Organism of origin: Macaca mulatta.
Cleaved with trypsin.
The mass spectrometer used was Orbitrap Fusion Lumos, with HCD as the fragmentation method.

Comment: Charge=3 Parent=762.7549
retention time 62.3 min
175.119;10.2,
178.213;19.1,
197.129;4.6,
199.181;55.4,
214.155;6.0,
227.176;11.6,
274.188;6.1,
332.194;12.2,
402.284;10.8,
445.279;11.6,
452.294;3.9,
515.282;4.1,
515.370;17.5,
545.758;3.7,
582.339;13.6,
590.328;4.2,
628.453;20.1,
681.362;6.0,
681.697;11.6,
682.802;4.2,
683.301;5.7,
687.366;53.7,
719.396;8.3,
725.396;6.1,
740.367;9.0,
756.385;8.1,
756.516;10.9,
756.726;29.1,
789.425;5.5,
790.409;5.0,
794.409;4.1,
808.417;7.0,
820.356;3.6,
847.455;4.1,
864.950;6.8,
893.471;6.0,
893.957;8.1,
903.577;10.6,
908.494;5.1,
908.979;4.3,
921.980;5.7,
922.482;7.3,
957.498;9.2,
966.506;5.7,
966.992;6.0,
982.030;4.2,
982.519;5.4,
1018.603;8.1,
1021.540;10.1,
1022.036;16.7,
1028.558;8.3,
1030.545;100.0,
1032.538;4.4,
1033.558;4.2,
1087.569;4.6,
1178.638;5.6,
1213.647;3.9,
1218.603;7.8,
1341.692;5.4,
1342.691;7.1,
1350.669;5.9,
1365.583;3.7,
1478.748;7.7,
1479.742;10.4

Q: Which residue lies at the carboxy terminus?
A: Residue: lysine (K).

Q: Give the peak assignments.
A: a2 (199.181), b2 (227.176), y4 (332.194), y5 (445.279), y6 (582.339), y19+++ (687.366), y7 (719.396), y8 (847.455), y17++ (908.494), y18++ (982.030), y19-H2O++ (1021.540), y19-NH3++ (1022.036), y19++ (1030.545), y10 (1032.538), y12 (1218.603)

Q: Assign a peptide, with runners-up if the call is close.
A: IIPFNRLTIGEGQQHHLGGAK
Reliability: 99%
Next best: -